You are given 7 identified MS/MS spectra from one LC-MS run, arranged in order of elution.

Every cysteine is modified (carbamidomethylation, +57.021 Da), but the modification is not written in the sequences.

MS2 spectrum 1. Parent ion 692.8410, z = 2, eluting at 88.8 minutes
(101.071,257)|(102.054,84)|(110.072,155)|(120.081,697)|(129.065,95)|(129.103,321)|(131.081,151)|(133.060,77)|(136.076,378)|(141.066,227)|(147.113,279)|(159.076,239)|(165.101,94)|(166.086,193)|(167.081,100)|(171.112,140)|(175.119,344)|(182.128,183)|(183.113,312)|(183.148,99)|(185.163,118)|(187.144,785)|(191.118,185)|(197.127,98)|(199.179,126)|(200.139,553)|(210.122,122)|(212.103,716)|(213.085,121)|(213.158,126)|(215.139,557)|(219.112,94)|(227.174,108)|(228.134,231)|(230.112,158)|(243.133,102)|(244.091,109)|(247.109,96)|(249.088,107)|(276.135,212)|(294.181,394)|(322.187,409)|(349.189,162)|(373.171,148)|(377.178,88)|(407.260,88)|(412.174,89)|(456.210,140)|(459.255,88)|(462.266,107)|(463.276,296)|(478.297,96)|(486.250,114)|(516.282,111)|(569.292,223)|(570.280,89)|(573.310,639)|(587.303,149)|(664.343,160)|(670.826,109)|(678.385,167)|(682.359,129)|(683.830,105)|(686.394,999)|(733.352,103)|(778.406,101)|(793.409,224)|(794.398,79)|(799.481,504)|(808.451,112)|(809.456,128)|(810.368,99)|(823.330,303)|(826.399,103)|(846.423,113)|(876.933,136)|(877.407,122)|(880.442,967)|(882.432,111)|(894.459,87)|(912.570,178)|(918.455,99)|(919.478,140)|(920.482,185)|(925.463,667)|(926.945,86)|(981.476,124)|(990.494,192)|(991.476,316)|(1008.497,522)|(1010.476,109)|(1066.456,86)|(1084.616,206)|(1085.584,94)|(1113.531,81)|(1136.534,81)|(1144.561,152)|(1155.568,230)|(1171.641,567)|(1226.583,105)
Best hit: GTAFQSDAEAIFK
Confidence in the match: 99%
Calculated mass: 1383.6670 Da
Precursor error: +0.3 ppm
Peak identities: 147.113 -> y1 | 294.181 -> y2 | 407.260 -> y3 | 478.297 -> y4 | 678.385 -> y6 | 793.409 -> y7 | 880.442 -> y8 | 1008.497 -> y9 | 1155.568 -> y10 | 1226.583 -> y11 | 664.343 -> y12^2 | 159.076 -> b2 | 230.112 -> b3 | 377.178 -> b4 | 129.103 -> y1-H2O | 990.494 -> y9-H2O | 991.476 -> y9-NH3 | 569.292 -> y10-H2O^2 | 141.066 -> b2-H2O | 212.103 -> b3-H2O | 131.081 -> a2 | 349.189 -> a4 | 683.830 -> prec-H2O^2 | 101.071 -> imm. Q | 102.054 -> imm. E | 120.081 -> imm. F
Another precursor seems to contribute: TLSGDLIIGGANVR [z=2] - 175.119 -> y1 | 215.139 -> b2 | 573.310 -> y6 | 587.303 -> b6 | 686.394 -> y7 | 799.481 -> y8 | 1171.641 -> y12

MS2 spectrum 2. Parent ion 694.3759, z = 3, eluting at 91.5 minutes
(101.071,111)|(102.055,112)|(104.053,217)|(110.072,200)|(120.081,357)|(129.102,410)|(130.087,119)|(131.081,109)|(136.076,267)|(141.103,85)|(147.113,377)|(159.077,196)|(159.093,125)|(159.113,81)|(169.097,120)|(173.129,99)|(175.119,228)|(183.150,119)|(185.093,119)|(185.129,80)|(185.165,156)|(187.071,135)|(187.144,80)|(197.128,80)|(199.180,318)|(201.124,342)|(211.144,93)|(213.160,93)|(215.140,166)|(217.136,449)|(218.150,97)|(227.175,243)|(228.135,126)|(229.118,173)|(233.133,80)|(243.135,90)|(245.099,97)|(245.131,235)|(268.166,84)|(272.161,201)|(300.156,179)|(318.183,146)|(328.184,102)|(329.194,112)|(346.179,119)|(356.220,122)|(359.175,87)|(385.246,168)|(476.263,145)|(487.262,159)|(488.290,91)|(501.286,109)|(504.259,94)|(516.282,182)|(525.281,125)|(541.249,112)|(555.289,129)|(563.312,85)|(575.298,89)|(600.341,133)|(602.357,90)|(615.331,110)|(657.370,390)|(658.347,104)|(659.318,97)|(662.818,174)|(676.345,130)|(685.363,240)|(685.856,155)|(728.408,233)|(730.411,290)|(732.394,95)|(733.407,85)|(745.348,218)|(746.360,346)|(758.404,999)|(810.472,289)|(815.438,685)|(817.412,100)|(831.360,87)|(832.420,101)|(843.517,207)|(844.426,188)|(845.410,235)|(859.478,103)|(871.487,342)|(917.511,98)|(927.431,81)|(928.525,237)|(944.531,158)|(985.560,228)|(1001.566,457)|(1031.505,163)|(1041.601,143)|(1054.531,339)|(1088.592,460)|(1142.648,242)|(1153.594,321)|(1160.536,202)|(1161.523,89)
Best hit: KPQFPLNGGDVISAGIASGPR
Confidence in the match: 99%
Calculated mass: 2080.1065 Da
Precursor error: -0.3 ppm
Peak identities: 175.119 -> y1 | 329.194 -> y3 | 487.262 -> y5 | 600.341 -> y6 | 657.370 -> y7 | 728.408 -> y8 | 815.438 -> y9 | 928.525 -> y10 | 685.856 -> y15^2 | 501.286 -> b4 | 356.220 -> b6^2 | 1054.531 -> b10 | 1153.594 -> b11 | 169.097 -> b3-NH3^2 | 732.394 -> b15-H2O^2 | 272.161 -> internal-ISA | 101.071 -> imm. Q | 120.081 -> imm. F

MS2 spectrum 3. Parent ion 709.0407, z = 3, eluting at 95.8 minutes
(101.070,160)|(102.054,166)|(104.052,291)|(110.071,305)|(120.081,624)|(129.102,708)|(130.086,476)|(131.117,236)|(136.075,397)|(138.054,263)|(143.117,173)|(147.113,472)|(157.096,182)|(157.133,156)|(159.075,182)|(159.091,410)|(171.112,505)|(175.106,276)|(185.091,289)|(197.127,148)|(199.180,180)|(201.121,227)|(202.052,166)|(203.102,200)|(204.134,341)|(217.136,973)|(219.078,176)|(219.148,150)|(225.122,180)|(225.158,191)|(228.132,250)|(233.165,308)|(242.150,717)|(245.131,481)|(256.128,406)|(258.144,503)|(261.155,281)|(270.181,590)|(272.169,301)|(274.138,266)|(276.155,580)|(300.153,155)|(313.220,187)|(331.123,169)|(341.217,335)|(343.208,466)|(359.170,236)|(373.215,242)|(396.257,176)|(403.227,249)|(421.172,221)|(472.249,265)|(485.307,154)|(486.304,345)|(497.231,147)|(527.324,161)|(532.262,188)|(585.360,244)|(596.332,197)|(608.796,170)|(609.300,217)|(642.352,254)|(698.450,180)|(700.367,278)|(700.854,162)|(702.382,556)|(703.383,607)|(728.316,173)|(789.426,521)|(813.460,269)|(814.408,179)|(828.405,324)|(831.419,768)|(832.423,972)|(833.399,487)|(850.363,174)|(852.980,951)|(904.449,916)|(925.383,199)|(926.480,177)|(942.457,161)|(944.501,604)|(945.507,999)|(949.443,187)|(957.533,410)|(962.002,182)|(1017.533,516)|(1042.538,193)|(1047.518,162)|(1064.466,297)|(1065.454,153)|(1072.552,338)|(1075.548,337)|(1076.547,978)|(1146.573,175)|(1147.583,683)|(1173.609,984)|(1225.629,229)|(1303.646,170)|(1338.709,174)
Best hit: TTAM(ox)PGLVLGHEITGEIIEK
Confidence in the match: 90%
Calculated mass: 2124.1137 Da
Precursor error: -6.3 ppm
Peak identities: 147.113 -> y1 | 276.155 -> y2 | 789.426 -> y7 | 1225.629 -> y11 | 1338.709 -> y12 | 852.980 -> y16^2 | 926.480 -> y17^2 | 962.002 -> y18^2 | 203.102 -> b2 | 274.138 -> b3 | 421.172 -> b4 | 129.102 -> y1-H2O | 130.086 -> y1-NH3 | 258.144 -> y2-H2O | 185.091 -> b2-H2O | 256.128 -> b3-H2O | 1076.547 -> b11-H2O | 175.106 -> a2 | 703.383 -> prec-NH3^3 | 300.153 -> internal-GEI | 102.054 -> imm. E | 104.052 -> imm. M | 110.071 -> imm. H
Another precursor seems to contribute: IGVAMIEGLEAQGK [z=2] - 171.112 -> b2 | 204.134 -> y2 | 270.181 -> b3 | 341.217 -> b4 | 403.227 -> y4 | 831.419 -> y8 | 944.501 -> y9 | 1146.573 -> y11

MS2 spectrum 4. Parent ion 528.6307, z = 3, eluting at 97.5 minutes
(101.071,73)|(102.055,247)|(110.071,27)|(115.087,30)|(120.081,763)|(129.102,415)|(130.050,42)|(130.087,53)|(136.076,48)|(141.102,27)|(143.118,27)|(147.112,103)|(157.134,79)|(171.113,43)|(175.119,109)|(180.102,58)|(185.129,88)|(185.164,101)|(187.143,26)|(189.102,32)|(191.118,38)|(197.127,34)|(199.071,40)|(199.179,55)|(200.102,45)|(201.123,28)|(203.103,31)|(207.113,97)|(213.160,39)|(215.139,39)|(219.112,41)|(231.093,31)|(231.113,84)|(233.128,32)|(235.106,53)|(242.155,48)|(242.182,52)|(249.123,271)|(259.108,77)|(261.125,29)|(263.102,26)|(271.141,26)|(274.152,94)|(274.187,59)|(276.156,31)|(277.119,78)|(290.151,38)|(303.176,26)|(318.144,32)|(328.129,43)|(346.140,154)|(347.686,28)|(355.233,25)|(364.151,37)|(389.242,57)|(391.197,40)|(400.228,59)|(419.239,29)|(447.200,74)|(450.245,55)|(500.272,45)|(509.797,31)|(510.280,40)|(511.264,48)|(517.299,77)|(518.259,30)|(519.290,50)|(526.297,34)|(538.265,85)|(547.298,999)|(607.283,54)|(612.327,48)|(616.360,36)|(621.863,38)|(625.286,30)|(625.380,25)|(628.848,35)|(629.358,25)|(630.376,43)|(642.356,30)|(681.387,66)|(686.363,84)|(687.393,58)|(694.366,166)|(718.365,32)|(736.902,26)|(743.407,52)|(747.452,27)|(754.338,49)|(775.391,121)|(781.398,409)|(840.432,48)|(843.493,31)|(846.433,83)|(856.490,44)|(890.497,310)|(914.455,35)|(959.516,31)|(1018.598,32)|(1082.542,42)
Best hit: LAAAQAVIAGSLEDVR
Confidence in the match: 90%
Calculated mass: 1582.8679 Da
Precursor error: +1.5 ppm
Protein: Pyruvate, phosphate dikinase (ppdK, Q1MKC3)
Peak identities: 175.119 -> y1 | 274.187 -> y2 | 518.259 -> y4 | 718.365 -> y6 | 775.391 -> y7 | 846.433 -> y8 | 959.516 -> y9 | 185.129 -> b2 | 526.297 -> b6 | 157.134 -> a2 | 101.071 -> imm. Q | 102.055 -> imm. E
Another precursor seems to contribute: KFDFSETELKPYLQLEK [z=4] - 147.112 -> y1 | 276.156 -> y2 | 389.242 -> y3 | 391.197 -> b3 | 517.299 -> y4 | 538.265 -> b4 | 754.338 -> b6 | 890.497 -> y7 | 1018.598 -> y8

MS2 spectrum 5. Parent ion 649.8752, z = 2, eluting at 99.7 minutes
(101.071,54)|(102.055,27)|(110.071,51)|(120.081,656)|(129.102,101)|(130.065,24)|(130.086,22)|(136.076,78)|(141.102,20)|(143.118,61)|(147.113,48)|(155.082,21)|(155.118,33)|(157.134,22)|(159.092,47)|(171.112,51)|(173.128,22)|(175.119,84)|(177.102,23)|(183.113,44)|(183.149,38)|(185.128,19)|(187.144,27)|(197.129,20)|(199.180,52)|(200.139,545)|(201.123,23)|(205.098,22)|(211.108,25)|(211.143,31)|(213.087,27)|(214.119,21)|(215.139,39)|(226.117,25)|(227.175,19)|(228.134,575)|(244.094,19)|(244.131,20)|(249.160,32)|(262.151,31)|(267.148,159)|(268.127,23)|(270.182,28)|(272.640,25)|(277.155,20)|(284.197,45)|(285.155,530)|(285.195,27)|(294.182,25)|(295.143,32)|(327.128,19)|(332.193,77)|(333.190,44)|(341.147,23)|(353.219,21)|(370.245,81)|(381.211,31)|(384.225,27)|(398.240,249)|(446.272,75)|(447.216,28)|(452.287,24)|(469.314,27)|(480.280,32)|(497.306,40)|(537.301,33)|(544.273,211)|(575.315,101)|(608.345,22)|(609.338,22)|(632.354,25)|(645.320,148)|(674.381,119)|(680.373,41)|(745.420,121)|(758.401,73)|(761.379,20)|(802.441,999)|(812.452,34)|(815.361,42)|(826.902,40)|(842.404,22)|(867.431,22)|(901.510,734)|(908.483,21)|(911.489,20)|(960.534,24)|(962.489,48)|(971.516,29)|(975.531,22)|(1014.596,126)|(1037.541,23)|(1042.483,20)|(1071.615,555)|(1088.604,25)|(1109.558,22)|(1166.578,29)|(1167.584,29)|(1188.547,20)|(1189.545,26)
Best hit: NLGLVGAVELASR
Confidence in the match: 99%
Calculated mass: 1297.7354 Da
Precursor error: +0.3 ppm
Peak identities: 175.119 -> y1 | 262.151 -> y2 | 333.190 -> y3 | 446.272 -> y4 | 575.315 -> y5 | 674.381 -> y6 | 745.420 -> y7 | 802.441 -> y8 | 901.510 -> y9 | 1014.596 -> y10 | 1071.615 -> y11 | 228.134 -> b2 | 285.155 -> b3 | 398.240 -> b4 | 497.306 -> b5 | 211.108 -> b2-NH3 | 267.148 -> b3-H2O | 268.127 -> b3-NH3 | 381.211 -> b4-NH3 | 480.280 -> b5-NH3 | 537.301 -> b6-NH3 | 608.345 -> b7-NH3 | 200.139 -> a2 | 370.245 -> a4 | 469.314 -> a5 | 143.118 -> internal-LG-CO | 157.134 -> internal-LA-CO | 171.112 -> internal-LG | 185.128 -> internal-LA | 270.182 -> internal-GLV | 284.197 -> internal-LGL | 102.055 -> imm. E

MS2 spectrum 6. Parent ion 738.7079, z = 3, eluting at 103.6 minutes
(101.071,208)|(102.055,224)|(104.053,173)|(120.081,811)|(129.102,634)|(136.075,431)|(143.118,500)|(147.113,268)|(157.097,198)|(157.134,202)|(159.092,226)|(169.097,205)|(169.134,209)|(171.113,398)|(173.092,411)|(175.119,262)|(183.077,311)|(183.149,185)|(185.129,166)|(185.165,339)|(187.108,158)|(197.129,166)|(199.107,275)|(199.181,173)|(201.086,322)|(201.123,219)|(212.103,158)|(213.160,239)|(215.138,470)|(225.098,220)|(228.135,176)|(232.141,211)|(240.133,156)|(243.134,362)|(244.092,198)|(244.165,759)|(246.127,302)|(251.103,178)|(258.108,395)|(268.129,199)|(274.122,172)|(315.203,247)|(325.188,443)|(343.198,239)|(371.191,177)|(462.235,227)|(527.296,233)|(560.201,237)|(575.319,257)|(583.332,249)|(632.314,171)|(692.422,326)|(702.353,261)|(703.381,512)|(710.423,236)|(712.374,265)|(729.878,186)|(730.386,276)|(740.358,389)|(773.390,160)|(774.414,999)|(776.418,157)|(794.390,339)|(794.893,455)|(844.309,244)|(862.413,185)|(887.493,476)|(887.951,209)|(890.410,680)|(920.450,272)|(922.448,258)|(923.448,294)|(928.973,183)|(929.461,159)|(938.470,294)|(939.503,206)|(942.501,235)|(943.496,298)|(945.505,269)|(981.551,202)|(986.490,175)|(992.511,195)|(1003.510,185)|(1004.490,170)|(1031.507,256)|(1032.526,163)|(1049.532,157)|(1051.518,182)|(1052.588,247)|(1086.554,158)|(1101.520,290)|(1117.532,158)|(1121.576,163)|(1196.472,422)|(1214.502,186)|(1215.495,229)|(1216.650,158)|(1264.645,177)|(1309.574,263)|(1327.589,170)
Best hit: IEPTSVDGAEYAGEVLHLTGR
Confidence in the match: 90%
Calculated mass: 2213.0964 Da
Precursor error: +2.5 ppm
Peak identities: 175.119 -> y1 | 232.141 -> y2 | 583.332 -> y5 | 981.551 -> y9 | 1052.588 -> y10 | 794.390 -> y15^2 | 986.490 -> y19^2 | 243.134 -> b2 | 928.973 -> y18-H2O^2 | 929.461 -> y18-NH3^2 | 215.138 -> a2 | 102.055 -> imm. E | 136.075 -> imm. Y | 794.893 -> y15^2 iso1

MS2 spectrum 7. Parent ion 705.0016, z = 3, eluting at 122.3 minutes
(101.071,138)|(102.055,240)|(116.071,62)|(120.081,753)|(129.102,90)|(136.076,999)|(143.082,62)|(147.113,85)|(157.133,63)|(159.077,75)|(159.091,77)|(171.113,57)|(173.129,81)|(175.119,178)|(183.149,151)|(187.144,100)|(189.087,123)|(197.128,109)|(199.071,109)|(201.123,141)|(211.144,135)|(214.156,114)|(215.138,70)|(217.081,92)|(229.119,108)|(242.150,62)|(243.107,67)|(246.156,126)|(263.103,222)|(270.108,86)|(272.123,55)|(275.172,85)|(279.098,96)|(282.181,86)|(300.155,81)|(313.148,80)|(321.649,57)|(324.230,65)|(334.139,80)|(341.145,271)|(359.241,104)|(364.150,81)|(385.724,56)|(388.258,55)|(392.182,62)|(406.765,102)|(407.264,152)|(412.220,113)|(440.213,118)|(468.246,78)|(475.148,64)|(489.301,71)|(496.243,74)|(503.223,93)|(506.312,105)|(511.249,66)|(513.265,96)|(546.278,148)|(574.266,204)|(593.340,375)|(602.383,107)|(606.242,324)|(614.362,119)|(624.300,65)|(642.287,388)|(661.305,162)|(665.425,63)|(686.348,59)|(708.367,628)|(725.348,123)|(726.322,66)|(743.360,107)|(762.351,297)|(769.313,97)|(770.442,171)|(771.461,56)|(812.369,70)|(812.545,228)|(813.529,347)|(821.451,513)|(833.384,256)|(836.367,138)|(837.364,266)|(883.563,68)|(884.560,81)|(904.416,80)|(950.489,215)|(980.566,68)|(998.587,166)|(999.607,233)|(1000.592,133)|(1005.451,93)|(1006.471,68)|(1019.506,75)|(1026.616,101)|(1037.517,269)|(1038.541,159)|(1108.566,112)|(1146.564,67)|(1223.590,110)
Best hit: QIDGVETFDASELDSFLAR
Confidence in the match: 90%
Calculated mass: 2112.0011 Da
Precursor error: -8.6 ppm
Peak identities: 175.119 -> y1 | 246.156 -> y2 | 359.241 -> y3 | 506.312 -> y4 | 593.340 -> y5 | 708.367 -> y6 | 821.451 -> y7 | 950.489 -> y8 | 1037.517 -> y9 | 1108.566 -> y10 | 1223.590 -> y11 | 242.150 -> b2 | 513.265 -> b5 | 743.360 -> b7 | 1005.451 -> b9 | 1019.506 -> y9-H2O | 546.278 -> y10-NH3^2 | 496.243 -> b5-NH3 | 624.300 -> b6-H2O | 725.348 -> b7-H2O | 726.322 -> b7-NH3 | 101.071 -> a1 | 214.156 -> a2 | 272.123 -> internal-DGV | 334.139 -> internal-FDA | 364.150 -> internal-TFD | 102.055 -> imm. E | 120.081 -> imm. F
Another precursor seems to contribute: VM(ox)QQAFDYLDAPILTIAGK [z=3] - 147.113 -> y1 | 275.172 -> y3 | 388.258 -> y4 | 489.301 -> y5 | 574.266 -> b5 | 602.383 -> y6 | 883.563 -> y9 | 998.587 -> y10

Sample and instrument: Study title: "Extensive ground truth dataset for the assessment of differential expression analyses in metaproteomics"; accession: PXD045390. Enzyme: trypsin. Tandem mass spectra were obtained on Orbitrap Exploris 480 by means of HCD fragmentation.